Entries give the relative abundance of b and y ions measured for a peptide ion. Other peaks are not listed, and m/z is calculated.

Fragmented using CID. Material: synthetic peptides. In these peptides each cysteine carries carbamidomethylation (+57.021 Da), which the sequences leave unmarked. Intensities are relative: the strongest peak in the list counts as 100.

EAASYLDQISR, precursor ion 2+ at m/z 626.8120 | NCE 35
618.32	100% = y5
731.40	89% = y6
262.15	39% = y2
894.47	39% = y7
981.50	27% = y8
375.24	25% = y3
503.29	23% = y4
526.77	19% = y9++
491.25	14% = y8++
991.47	12% = b9
1052.54	12% = y9
522.22	9% = b5
750.33	6% = b7
878.39	5% = b8
1078.51	5% = b10
272.12	4% = b3
359.16	4% = b4
447.74	4% = y7++
201.09	3% = b2
635.30	3% = b6
562.29	2% = y10++

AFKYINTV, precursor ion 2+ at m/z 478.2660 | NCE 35
737.42	100% = y6
623.36	82% = b5
609.32	51% = y5
219.11	47% = b2
419.73	45% = b7++
333.18	43% = y3
838.45	35% = b7
347.21	22% = b3
446.26	10% = y4
510.27	6% = b4
442.75	4% = y7++
884.49	2% = y7
369.21	1% = y6++

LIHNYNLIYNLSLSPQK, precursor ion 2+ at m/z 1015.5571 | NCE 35
902.47	100% = y15++
1049.56	44% = y9
981.55	39% = b8
1389.77	27% = y12
1162.65	26% = y10
868.47	22% = b7
1666.88	20% = y14
1552.84	19% = y13
659.37	18% = y6
886.50	18% = y8
1371.74	17% = b11
1658.89	17% = b14
459.26	14% = y4
1144.61	13% = b9
1275.73	13% = y11
1571.86	13% = b13
372.22	11% = y3
641.34	11% = b5
959.02	10% = y16++
755.38	9% = b6
364.23	8% = b3
1258.66	8% = b10
478.28	6% = b4
772.46	6% = y7
572.34	5% = y5
443.75	4% = y8++
1458.77	4% = b12
942.50	3% = b16++
629.83	2% = b10++
686.37	2% = b11++
729.89	2% = b12++
776.92	2% = y13++
1803.94	2% = y15
491.28	1% = b8++
525.28	1% = y9++
572.81	1% = b9++

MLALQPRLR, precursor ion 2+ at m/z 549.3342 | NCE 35
541.36	100% = y4
316.17	57% = b3
923.55	48% = b8
427.27	43% = y7++
483.81	38% = y8++
669.42	29% = y5
175.12	24% = y1
245.13	24% = b2
810.47	24% = b7
853.54	24% = y7
391.75	19% = y6++
429.25	19% = b4
288.20	14% = y2
444.30	14% = y3
654.36	14% = b6
782.50	14% = y6
271.18	10% = y4++
405.74	10% = b7++
462.28	10% = b8++
557.31	10% = b5

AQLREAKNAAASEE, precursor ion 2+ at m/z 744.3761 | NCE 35
670.85	100% = b13++
797.46	96% = b7
669.37	79% = b6
1053.58	72% = b10
911.51	56% = b8
598.33	54% = b5
562.81	52% = b11++
982.54	46% = b9
1124.62	46% = b11
527.29	43% = b10++
435.17	30% = y4
606.33	30% = b12++
644.83	30% = y12++
456.26	27% = b8++
691.29	25% = y7
469.29	24% = b4
506.21	24% = y5
588.29	20% = y11++
708.86	20% = y13++
819.38	20% = y8
577.25	16% = y6
313.19	14% = b3
491.78	14% = b9++
399.24	13% = b7++
364.14	10% = y3
890.42	9% = y9
277.10	7% = y2
1019.46	7% = y10
1211.65	6% = b12
445.71	4% = y9++
510.24	4% = y10++
1288.65	4% = y12
1175.57	2% = y11

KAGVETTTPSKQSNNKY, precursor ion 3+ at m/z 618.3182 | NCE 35
862.93	100% = y16++
827.41	57% = y15++
836.44	34% = b16++
788.41	29% = b8
772.39	24% = b15++
533.27	23% = y9++
749.36	16% = y13++
443.24	13% = b9++
1065.53	13% = y9
753.35	12% = y6
485.27	8% = b5
687.37	8% = b7
715.37	8% = b14++
586.32	7% = b6
377.18	6% = y6++
538.26	6% = y4
684.84	6% = y12++
885.47	6% = b9
972.50	5% = b10
310.18	4% = y2
313.15	4% = y5++
583.79	4% = y10++
625.29	4% = y5
798.90	4% = y14++
968.48	4% = y8
1100.59	4% = b11
356.23	3% = b4
424.22	3% = y3
441.23	3% = y7++
634.32	3% = y11++
182.08	2% = y1
243.14	2% = b5++
550.80	2% = b11++
658.35	2% = b13++
881.45	2% = y7
1267.63	2% = y11
1166.58	1% = y10